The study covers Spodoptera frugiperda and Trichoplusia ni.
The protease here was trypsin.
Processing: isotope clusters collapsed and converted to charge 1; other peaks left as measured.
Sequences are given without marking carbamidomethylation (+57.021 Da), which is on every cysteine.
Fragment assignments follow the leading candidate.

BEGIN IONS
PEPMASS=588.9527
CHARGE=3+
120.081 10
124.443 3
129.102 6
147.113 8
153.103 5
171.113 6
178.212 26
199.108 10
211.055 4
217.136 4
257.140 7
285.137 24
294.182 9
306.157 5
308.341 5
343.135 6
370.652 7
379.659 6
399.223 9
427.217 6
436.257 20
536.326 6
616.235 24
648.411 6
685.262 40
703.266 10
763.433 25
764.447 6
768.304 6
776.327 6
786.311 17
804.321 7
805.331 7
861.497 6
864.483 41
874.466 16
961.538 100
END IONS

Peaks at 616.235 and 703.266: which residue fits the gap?
For a gap of 87.031, the match is serine (S), with residue mass 87.032.

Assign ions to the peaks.
961.538 [y9], 864.483 [y8], 685.262 [b6-H2O], 763.433 [y7], 285.137 [b2], 616.235 [b5], 436.257 [y4], 786.311 [b7-H2O], 199.108 [int. TP], 703.266 [b6], 120.081 [imm F], 294.182 [y2], 399.223 [int. DIVA], 147.113 [y1], 804.321 [b7], 257.140 [a2], 171.113 [int. VA], 776.327 [a7], 648.411 [y6], 427.217 [int. PTDI], 343.135 [b6-H2O²⁺], 129.102 [y1-H2O]

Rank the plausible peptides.
HFSEDSTPTDIVAAFK (99%)

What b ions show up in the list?
b2, b5, b6 and b7.

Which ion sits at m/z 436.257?
The ion y4 gives the peak at m/z 436.257; it corresponds to the last 4 residues (AAFK), charge 1+.